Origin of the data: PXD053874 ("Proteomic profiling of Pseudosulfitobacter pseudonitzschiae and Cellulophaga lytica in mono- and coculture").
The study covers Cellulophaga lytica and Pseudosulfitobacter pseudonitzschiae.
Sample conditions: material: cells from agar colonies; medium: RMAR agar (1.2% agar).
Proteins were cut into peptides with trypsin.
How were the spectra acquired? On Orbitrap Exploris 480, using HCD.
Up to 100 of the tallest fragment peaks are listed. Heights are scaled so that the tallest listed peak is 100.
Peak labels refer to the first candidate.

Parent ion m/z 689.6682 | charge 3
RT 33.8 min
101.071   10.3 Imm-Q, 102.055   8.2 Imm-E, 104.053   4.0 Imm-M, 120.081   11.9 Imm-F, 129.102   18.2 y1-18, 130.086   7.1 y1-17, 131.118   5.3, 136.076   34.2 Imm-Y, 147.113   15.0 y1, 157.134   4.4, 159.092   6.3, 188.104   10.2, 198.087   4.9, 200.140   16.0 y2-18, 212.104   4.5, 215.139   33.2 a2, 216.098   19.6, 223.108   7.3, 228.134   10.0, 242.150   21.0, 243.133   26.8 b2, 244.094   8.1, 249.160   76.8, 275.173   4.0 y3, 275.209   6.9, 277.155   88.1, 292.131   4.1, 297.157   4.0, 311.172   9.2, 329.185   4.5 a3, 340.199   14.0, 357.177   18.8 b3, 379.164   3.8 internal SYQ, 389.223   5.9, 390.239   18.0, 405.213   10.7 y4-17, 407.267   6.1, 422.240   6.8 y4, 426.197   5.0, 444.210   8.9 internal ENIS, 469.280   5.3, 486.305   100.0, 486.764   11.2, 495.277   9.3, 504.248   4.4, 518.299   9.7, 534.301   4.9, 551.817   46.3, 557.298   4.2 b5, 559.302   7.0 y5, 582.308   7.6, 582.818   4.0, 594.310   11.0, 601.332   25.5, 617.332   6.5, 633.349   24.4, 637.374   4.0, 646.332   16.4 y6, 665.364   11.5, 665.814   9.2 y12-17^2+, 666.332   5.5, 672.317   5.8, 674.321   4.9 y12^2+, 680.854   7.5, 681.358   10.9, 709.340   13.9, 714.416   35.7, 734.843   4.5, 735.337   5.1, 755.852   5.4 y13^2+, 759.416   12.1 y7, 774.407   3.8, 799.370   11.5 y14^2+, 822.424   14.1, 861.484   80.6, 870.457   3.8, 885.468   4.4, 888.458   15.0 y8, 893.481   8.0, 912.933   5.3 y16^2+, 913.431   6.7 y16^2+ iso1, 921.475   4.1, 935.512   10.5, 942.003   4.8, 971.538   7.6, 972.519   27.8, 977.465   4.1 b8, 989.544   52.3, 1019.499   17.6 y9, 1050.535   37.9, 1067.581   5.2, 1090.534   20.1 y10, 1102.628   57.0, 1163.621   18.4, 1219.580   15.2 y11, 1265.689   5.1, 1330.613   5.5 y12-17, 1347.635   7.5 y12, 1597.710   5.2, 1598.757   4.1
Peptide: IENISYQEAMELSHFGAK [99%]
Elemental formula: C91H139N23O30S; Error: +2.4 ppm; Share of listed intensity explained: 28%; Backbone bonds with an ion: 15 of 17; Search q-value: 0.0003; Protein match: Aspartate kinase (Celly_2410, F0RHG1); Organism: Cellulophaga lytica; Termini: one end was not made by the enzyme